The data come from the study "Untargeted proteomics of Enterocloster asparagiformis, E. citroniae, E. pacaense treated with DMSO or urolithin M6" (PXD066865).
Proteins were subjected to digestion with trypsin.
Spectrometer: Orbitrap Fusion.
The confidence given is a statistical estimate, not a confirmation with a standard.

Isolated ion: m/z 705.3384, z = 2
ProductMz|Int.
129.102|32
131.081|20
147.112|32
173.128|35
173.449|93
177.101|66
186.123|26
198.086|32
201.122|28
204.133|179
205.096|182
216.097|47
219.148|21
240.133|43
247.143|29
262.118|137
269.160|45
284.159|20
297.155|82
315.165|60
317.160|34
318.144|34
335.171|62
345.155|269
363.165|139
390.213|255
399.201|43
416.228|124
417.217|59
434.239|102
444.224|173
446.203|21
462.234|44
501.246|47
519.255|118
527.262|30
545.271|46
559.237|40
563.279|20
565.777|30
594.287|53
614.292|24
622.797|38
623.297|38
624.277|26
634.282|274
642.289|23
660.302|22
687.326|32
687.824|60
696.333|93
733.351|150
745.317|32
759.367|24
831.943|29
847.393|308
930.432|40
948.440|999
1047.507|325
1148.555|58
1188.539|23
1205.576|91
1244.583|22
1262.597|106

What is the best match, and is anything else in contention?
1. FGGTVTNVDEWGK [99%]

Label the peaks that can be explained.
y1-H2O at 129.102; y1 at 147.112; internal-TV-CO at 173.128; a2 at 177.101; y2-H2O at 186.123; internal-TN-H2O at 198.086; internal-TV at 201.122; y2 at 204.133; b2 at 205.096; internal-TN at 216.097; b3 at 262.118; internal-VTN-H2O at 297.155; internal-VTN at 315.165; a4 at 335.171; b4-H2O at 345.155; b4 at 363.165; y3 at 390.213; a5 at 434.239; b5-H2O at 444.224; b5 at 462.234; y4-H2O at 501.246; y4 at 519.255; b6-H2O at 545.271; b6 at 563.279; y10-H2O^2 at 565.777; y11-H2O^2 at 594.287; y12-H2O^2 at 622.797; y12-H2O^2 iso1 at 623.297; y5 at 634.282; b7-NH3 at 660.302; precursor-H2O^2 at 696.333; y6 at 733.351; b8-NH3 at 759.367; y7 at 847.393; y8-H2O at 930.432; y8 at 948.440; y9 at 1047.507; y10 at 1148.555; b11-H2O at 1188.539; y11 at 1205.576; y12-H2O at 1244.583; y12 at 1262.597

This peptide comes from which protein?
Small ribosomal subunit protein bS6 (rpsF, A0A3E2VCA1, Enterocloster citroniae), residues 33 to 45 (other genes whose proteins hold it: 2).

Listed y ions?
y1, y2, y3, y4, y5, y6, y7, y8, y9, y10, y11 and y12.